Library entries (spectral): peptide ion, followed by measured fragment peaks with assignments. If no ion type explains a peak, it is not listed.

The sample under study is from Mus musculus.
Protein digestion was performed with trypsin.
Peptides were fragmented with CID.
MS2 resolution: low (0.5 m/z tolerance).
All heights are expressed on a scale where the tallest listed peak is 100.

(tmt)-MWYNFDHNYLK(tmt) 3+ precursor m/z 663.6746
- (1086.58, 27.3%) = b6
- (971.44, 4.8%) = b5
- (824.23, 4.8%) = b4
- (807.31, 13.9%) = b10²⁺ or b4-NH3
- (767.31, 4.3%) = y4 iso1
- (766.35, 21.6%) = y4
- (750.81, 36.7%) = b9²⁺
- (710.17, 5.5%) = b3
- (669.35, 27.2%) = b8²⁺
- (657.85, 100.0%) = parent-H2O³⁺
- (652.38, 44.2%) = y3
- (640.26, 3.1%) = y8²⁺
- (612.43, 35.6%) = b7²⁺
- (574.36, 25.6%) = y7-H2O²⁺
- (490.18, 3.6%) = y2 iso1
- (489.32, 26.8%) = y2
- (452.27, 19.8%) = y5²⁺
- (376.32, 14.8%) = y1
P(correct): 99%

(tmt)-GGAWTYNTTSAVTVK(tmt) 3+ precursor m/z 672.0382
- (820.13, 18.2%) = b14²⁺
- (811.12, 100.0%) = b14-H2O²⁺
- (770.56, 32.7%) = b13²⁺
- (761.52, 8.4%) = b13-H2O²⁺
- (720.04, 39.2%) = b12²⁺
- (675.25, 4.1%) = y4
- (666.05, 9.3%) = parent-H2O³⁺
- (661.44, 28.7%) = b11-H2O²⁺
- (591.19, 2.1%) = b9²⁺
- (577.29, 6.9%) = y3 iso1
- (576.23, 15.4%) = y3
- (476.27, 3.5%) = y2 iso1
- (475.23, 15.3%) = y2
- (377.18, 9.0%) = y1 iso1
- (376.23, 44.5%) = y1
P(correct): 99%